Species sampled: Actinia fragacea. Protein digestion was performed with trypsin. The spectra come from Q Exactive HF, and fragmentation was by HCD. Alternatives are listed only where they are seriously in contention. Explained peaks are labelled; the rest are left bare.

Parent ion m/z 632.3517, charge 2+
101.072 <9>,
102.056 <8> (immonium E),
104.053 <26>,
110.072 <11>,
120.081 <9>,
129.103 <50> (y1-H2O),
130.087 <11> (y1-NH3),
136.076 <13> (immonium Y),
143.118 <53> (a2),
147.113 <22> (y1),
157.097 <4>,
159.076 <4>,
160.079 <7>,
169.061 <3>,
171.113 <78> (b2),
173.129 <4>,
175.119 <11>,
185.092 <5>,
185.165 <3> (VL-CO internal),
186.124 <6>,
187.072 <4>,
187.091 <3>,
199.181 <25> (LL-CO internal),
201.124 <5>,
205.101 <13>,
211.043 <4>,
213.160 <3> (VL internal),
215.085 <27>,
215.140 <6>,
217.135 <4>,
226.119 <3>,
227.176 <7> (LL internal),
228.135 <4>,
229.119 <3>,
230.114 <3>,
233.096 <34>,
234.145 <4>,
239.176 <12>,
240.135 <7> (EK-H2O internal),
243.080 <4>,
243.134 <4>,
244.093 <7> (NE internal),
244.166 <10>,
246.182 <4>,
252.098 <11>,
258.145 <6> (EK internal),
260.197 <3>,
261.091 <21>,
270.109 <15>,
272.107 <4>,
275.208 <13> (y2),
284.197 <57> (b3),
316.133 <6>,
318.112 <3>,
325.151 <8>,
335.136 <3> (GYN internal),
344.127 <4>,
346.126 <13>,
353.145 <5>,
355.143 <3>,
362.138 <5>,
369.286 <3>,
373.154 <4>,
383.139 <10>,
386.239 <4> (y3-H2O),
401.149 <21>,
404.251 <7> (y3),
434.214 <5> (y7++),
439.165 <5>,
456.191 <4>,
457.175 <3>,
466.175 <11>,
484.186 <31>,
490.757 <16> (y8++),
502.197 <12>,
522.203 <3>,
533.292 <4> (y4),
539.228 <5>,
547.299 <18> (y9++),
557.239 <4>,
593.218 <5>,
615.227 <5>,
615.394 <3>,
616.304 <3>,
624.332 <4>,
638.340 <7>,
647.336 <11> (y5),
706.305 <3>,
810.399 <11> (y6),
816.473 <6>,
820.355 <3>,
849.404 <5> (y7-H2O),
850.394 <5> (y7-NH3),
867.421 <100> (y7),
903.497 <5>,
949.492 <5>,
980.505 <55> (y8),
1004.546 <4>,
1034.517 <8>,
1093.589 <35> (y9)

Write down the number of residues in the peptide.
Number of residues: 11.

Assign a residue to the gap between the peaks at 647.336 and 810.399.
The gap equals 163.063 and corresponds to tyrosine (Y), which has a residue mass of 163.063.

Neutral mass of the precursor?
Neutral mass = 2 × (m/z − 1.00728) = 1262.689 Da.

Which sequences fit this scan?
1. AVLLGYNEEKK 99%